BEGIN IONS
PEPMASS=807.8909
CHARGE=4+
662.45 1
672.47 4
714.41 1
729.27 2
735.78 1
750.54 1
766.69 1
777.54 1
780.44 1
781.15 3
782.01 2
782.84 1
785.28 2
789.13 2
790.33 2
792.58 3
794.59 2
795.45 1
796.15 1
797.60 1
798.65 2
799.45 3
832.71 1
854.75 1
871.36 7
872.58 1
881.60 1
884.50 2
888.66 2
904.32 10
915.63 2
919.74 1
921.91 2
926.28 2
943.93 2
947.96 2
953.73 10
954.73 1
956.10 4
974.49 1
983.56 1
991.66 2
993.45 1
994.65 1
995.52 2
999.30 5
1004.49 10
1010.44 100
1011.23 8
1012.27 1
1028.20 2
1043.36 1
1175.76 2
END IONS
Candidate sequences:
  TVGINTGHVGTSDFTLEEEDRSFAVAQGYK - confident, 99%
Mods: none
Monoisotopic mass: 3227.5371 Da
Precursor error: -0.8 ppm
Explained intensity: 57%
Bonds covered: 4 of 29
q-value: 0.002
Assignments: 871.36 -> y15++, 1175.76 -> y21++, 953.73 -> y26+++, 1010.44 -> y28+++, 1004.49 -> y28-H2O+++ or y28-NH3+++

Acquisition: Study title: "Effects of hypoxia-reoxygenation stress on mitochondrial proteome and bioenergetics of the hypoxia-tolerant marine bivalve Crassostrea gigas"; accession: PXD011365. Biological source: Magallana gigas. Conditions of this sample: material: gill mitochondria; extract: phosphoprotein-enriched mitochondrial proteins. Digested with trypsin. Fragments were measured at unit resolution, so match them within 0.5 m/z.